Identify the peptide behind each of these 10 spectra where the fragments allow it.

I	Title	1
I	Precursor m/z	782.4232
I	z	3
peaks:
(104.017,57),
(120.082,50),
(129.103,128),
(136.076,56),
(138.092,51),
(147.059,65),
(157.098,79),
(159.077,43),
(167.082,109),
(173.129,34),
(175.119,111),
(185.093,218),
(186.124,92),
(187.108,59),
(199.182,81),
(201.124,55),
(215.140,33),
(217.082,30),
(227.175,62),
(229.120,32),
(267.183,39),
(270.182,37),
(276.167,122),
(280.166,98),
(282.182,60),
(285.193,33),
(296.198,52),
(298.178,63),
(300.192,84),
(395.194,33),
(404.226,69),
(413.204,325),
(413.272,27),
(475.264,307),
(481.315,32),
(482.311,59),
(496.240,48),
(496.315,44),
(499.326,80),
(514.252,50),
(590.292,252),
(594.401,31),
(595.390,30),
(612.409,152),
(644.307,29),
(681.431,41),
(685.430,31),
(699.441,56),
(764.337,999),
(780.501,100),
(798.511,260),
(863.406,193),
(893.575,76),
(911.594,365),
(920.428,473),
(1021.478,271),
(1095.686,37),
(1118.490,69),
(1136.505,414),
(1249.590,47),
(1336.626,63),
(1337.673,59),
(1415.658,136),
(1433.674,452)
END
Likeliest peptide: GKVTIISVIPSIDTGVC[+71.0371]DAQTR via the M+1 peak (90%)
Fragment assignments:
  129.10 GV-CO internal
  157.10 GV internal
  159.08 TG internal
  167.08 PS-H2O internal
  173.13 VT-CO internal
  175.12 y1
  185.09 PS internal
  186.12 b2
  187.11 SV internal
  199.18 II-CO internal
  201.12 VT internal
  215.14 TI internal
  217.08 DT internal
  227.18 II internal
  229.12 ID internal
  267.18 b3-H2O
  276.17 y2
  280.17 IPS-H2O internal
  282.18 ISV-H2O internal
  285.19 b3
  298.18 IPS internal
  300.19 ISV internal
  404.23 y3
  413.20 PSID internal
  475.26 y4
  481.32 b5-H2O
  496.32 b10-NH3(2+)
  499.33 b5
  514.25 PSIDT internal
  590.29 y5
  594.40 b6-H2O
  612.41 b6
  681.43 b7-H2O
  699.44 b7
  764.34 y6
  780.50 b8-H2O
  798.51 b8
  863.41 y7
  911.59 b9
  920.43 y8
  1021.48 y9
  1095.69 b11
  1118.49 y10-H2O
  1136.51 y10
  1249.59 y11
  1336.63 y12
  1415.66 y13-H2O
  1433.67 y13

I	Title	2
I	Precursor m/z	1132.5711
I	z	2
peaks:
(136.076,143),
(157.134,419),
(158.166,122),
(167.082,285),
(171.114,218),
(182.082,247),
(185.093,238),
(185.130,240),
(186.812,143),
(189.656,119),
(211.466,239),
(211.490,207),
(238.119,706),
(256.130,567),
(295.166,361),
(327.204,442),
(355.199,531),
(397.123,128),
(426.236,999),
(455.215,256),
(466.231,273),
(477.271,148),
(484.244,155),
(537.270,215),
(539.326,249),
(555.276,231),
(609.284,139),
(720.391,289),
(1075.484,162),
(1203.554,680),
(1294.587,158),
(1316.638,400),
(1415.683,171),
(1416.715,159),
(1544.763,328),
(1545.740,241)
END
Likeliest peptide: LPDELSYEQGALVEPSAVALY (90%)
Mods: none | Elemental formula: C103H158N22O35 | Order taken from the database: L1-E4, L5-Q9, G10-A11, P15-A19
Fragment assignments:
  136.08 imm. Y
  182.08 y1
  238.12 PSA-H2O internal
  256.13 PSA internal
  295.17 y2
  355.20 PSAV internal
  426.24 PSAVA internal
  455.22 b4
  720.39 y7
  1075.48 b9
  1203.55 b11
  1316.64 b12
  1415.68 b13
  1544.76 b14

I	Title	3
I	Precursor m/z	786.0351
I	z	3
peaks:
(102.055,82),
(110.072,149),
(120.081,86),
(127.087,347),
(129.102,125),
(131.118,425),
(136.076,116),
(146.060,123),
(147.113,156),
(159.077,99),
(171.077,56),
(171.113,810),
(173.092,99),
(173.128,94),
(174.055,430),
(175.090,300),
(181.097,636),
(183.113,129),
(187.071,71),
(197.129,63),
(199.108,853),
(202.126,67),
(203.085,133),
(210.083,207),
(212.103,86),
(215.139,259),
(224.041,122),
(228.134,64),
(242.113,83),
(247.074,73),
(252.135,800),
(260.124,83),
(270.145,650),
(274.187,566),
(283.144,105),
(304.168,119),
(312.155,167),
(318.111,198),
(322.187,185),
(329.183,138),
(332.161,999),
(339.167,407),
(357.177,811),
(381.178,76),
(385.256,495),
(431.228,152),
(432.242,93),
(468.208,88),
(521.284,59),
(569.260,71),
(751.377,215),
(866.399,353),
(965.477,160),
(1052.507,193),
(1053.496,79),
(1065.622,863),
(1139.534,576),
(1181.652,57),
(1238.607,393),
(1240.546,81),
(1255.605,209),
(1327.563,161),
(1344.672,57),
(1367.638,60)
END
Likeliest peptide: AMDAEAGVMISASHNPVQDN[Deamidated]GIK (30%); or something else (70%)
Fragment assignments:
  102.06 imm. E
  110.07 imm. H
  129.10 y1-H2O
  147.11 y1
  175.09 a2
  203.09 b2
  318.11 b3
  432.24 y4
  1367.64 y13

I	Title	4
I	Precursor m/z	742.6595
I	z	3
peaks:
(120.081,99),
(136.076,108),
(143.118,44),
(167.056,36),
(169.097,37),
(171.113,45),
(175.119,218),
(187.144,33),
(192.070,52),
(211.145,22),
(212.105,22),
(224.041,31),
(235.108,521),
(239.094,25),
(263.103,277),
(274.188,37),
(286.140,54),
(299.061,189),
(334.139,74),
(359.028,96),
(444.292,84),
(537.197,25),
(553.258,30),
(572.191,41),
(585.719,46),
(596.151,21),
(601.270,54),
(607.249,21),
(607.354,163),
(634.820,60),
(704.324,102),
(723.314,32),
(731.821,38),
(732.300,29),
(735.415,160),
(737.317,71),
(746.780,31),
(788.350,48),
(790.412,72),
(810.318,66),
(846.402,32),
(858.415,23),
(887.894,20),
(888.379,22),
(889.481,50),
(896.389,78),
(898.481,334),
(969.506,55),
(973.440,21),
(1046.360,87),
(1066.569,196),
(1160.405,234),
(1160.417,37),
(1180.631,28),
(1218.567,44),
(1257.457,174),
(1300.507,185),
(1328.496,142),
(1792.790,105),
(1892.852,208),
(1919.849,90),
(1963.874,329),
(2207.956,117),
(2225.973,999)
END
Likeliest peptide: DFATSELEDNPAYQYAVVR + a calcium ion in place of two protons (+37.947 Da) (site open) (90%)
Fragment assignments:
  120.08 imm. F
  136.08 imm. Y
  143.12 AV-CO internal
  169.10 PA internal
  171.11 AV internal
  175.12 y1
  212.11 NP internal
  235.11 a2
  263.10 b2
  274.19 y2
  334.14 b3
  444.29 y4
  607.35 y5
  723.31 y12-NH3(2+)
  731.82 y12(2+)
  735.42 y6
  788.35 y13(2+)
  887.89 y15-NH3(2+)
  896.39 y15(2+)
  898.48 y7
  969.51 y8
  973.44 y17-H2O(2+)
  1046.36 b9
  1066.57 y9
  1160.41 b10
  1257.46 b11
  1300.51 a12
  1328.50 b12
  1892.85 y16
  1963.87 y17
  2225.97 p

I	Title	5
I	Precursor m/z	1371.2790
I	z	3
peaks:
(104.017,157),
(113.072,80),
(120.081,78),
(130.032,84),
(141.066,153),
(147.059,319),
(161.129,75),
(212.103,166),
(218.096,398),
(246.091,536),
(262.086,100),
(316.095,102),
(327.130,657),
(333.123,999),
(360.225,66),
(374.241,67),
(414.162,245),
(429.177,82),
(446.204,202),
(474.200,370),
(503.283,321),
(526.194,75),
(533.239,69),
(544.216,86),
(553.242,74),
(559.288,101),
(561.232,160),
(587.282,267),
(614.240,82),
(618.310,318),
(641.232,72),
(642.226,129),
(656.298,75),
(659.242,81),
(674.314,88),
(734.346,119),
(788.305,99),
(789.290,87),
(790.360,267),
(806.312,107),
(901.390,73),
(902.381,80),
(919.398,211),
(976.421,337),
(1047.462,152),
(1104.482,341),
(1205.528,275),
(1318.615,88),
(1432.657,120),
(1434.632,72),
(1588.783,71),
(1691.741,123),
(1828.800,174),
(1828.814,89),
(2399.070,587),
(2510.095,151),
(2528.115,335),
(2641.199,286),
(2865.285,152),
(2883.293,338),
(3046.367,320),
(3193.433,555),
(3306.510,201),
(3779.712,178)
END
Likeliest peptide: C[+71.0371]ASPNDFIFYNQLEGGNGSVVHSGDNLTGAGEGDDE[+14.0157]NVK (35%); or something else (65%)
Fragment assignments:
  120.08 imm. F
  147.06 a1
  212.10 PN internal
  218.10 a2
  246.09 b2
  327.13 PND internal
  333.12 b3
  360.23 y3
  414.16 SPND internal
  474.20 PNDF internal
  503.28 y4
  544.22 b5
  553.24 FYNQ internal
  587.28 PNDFI internal
  618.31 y5
  641.23 b6-H2O
  642.23 b6-NH3
  659.24 b6
  734.35 PNDFIF internal
  788.31 b7-H2O
  789.29 b7-NH3
  790.36 y7
  806.31 b7
  901.39 b8-H2O
  919.40 b8
  976.42 y9
  1047.46 y10
  1104.48 y11
  1205.53 y12
  1318.62 y13
  1432.66 y14
  1691.74 y17
  1828.80 y18
  2399.07 y25
  2510.10 y26-H2O
  2528.12 y26
  2641.20 y27
  2865.29 y29-H2O
  2883.29 y29
  3046.37 y30
  3193.43 b31
  3306.51 y32
  3779.71 y36

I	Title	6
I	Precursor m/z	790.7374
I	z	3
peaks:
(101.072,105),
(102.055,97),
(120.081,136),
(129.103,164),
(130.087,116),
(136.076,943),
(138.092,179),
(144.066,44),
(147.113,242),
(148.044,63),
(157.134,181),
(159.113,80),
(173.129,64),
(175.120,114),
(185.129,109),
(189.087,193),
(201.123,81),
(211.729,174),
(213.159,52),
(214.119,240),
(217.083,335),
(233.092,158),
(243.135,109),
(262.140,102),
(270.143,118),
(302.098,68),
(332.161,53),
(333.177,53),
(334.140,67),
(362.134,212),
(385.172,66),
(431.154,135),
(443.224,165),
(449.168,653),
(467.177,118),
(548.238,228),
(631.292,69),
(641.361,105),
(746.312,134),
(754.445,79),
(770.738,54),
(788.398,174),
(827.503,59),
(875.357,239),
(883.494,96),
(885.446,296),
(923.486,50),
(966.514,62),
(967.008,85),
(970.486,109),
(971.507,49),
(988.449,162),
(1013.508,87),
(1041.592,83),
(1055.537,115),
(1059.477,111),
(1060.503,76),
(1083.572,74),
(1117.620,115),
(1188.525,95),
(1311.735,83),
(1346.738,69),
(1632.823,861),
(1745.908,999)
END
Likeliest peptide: VNVGEETLQIVC[+71.0371]GAPNVDQGQK via the M+1 peak (80%); or something else (20%)
Fragment assignments:
  101.07 imm. Q
  102.06 imm. E
  129.10 y1-H2O
  130.09 y1-NH3
  138.09 y2(2+)
  147.11 y1
  214.12 b2
  443.22 y8(2+)
  788.40 y7
  885.45 y8
  970.49 b9
  1013.51 y10
  1083.57 b10

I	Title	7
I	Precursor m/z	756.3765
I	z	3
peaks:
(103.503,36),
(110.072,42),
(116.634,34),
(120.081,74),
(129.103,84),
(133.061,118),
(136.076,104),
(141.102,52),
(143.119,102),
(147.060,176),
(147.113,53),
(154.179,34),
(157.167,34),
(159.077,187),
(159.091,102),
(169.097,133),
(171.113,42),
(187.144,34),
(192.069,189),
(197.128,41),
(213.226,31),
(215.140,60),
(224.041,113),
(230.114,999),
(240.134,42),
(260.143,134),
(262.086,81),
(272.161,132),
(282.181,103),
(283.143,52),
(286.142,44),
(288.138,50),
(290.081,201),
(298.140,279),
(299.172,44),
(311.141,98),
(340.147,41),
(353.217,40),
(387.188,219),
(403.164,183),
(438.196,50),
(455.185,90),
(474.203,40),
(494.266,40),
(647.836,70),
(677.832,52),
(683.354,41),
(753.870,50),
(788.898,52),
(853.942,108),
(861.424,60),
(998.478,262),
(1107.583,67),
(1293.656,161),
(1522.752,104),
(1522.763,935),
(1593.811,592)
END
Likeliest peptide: TGIDC[+71.0371]LAPALGSVHGPYKGEPN (90%)
Fragment assignments:
  110.07 imm. H
  133.06 y1
  136.08 imm. Y
  141.10 AP-CO internal
  143.12 GI-CO internal
  159.08 b2
  169.10 AP internal
  171.11 GI internal
  230.11 y2
  240.13 APA internal
  260.14 C[+71.0371]L-CO internal
  262.09 DC[+71.0371]-CO internal
  272.16 b3
  282.18 LAP internal
  286.14 GID internal
  288.14 C[+71.0371]L internal
  290.08 DC[+71.0371] internal
  353.22 LAPA internal
  387.19 b4
  403.16 IDC[+71.0371] internal
  474.20 DC[+71.0371]LA internal
  677.83 y13(2+)
  788.90 y16-NH3(2+)
  853.94 y17(2+)
  861.42 y8
  998.48 y9
  1522.76 y15
  1593.81 y16

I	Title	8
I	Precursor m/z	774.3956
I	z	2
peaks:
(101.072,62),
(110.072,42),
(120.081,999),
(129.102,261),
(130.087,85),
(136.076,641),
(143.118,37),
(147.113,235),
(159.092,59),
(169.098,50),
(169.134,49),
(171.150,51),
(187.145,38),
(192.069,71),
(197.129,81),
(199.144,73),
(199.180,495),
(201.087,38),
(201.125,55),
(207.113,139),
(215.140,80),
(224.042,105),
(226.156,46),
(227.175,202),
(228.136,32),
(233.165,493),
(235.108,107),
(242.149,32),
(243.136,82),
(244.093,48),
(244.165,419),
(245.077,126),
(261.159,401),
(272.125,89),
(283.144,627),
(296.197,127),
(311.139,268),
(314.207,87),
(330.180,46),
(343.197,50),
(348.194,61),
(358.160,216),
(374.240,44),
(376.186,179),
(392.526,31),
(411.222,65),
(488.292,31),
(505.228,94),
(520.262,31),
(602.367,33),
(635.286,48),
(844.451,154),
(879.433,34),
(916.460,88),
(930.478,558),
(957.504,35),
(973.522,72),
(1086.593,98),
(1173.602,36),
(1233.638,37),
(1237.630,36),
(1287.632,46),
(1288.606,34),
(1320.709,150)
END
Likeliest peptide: FLDELPVVDE[Methyl]TEK (45%); or FLDELPVVDETE[Methyl]K (45%); or something else (10%)
Localization is not certain.
Fragment assignments (first sequence):
  120.08 imm. F
  129.10 y1-H2O
  130.09 y1-NH3
  147.11 y1
  233.17 a2
  261.16 b2
  296.20 PVV internal
  348.19 a3
  358.16 LDE internal
  376.19 b3
  411.22 PVVD internal
  505.23 b4
  520.26 y4
  635.29 y5
  930.48 y8
  1287.63 y11

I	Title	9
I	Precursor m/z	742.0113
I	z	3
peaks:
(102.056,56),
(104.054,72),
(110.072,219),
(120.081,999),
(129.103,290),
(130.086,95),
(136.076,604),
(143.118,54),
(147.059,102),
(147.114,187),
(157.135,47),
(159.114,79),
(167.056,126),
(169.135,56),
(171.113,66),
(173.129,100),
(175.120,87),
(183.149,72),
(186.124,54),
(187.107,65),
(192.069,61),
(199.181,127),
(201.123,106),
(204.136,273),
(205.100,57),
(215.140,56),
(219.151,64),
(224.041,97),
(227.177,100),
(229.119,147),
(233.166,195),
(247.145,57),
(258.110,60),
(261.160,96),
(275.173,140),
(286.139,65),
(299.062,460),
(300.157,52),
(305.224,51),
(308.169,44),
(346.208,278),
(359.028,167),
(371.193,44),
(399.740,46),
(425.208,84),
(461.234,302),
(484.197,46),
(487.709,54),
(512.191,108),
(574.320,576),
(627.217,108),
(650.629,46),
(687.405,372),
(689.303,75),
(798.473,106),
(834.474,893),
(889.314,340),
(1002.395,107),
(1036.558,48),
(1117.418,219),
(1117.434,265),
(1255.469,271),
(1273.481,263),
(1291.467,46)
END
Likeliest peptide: YD[Dehydrated]GGHDFDLDSSVFLLDAAGK (65%); or YDGGHD[Dehydrated]FDLDSSVFLLDAAGK (15%); or something else (20%)
Localization is not certain.
Fragment assignments (first sequence):
  110.07 imm. H
  120.08 imm. F
  129.10 y1-H2O
  130.09 y1-NH3
  136.08 imm. Y
  147.11 y1
  186.12 y2-H2O
  187.11 y2-NH3
  199.18 LL-CO internal
  201.12 DL-CO internal
  204.14 y2
  219.15 VF-CO internal
  227.18 LL internal
  229.12 DL internal
  233.17 FL-CO internal
  247.15 VF internal
  258.11 DAA internal
  261.16 FL internal
  275.17 y3
  300.16 LDA internal
  346.21 y4
  371.19 LDAA internal
  461.23 y5
  484.20 a5
  512.19 b5
  574.32 y6
  627.22 b6
  687.41 y7
  834.47 y8
  889.31 b8
  1002.40 b9
  1117.42 b10
  1273.48 b12-H2O

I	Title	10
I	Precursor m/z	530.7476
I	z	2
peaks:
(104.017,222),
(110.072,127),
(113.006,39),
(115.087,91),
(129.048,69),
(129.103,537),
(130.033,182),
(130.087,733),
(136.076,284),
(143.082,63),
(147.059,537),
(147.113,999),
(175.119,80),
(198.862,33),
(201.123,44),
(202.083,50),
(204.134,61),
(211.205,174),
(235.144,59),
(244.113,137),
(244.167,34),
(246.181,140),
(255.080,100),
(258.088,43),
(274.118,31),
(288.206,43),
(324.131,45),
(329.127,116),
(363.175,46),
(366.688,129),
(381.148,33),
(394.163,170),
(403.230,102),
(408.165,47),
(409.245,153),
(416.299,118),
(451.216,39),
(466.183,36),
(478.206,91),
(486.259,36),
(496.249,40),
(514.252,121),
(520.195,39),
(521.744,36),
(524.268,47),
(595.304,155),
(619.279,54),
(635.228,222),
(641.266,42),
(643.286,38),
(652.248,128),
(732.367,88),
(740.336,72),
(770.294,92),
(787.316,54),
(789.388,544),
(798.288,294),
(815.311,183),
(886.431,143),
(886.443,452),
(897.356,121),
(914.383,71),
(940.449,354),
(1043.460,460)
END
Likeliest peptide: C[+71.0371]PGHADYVK (90%)
Fragment assignments:
  110.07 imm. H
  129.10 y1-H2O
  130.09 y1-NH3
  136.08 imm. Y
  147.06 a1
  147.11 y1
  244.11 a2
  246.18 y2
  324.13 HAD internal
  329.13 b3
  363.18 PGHA internal
  366.69 y6(2+)
  381.15 GHAD internal
  408.17 b7(2+)
  409.25 y3
  466.18 b4
  478.21 PGHAD internal
  521.74 p-H2O(2+)
  524.27 y4
  595.30 y5
  641.27 PGHADY internal
  652.25 b6
  732.37 y6
  787.32 a7
  789.39 y7
  815.31 b7
  886.44 y8
  914.38 b8

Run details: Organism: Bacillus subtilis subsp. subtilis str. 168. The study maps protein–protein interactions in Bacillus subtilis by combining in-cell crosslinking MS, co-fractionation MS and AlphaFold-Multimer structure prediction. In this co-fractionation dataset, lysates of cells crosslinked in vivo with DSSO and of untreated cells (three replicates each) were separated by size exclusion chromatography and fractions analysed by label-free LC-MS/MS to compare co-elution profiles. Cleavage enzyme: trypsin. For these measurements the instrument was Q Exactive.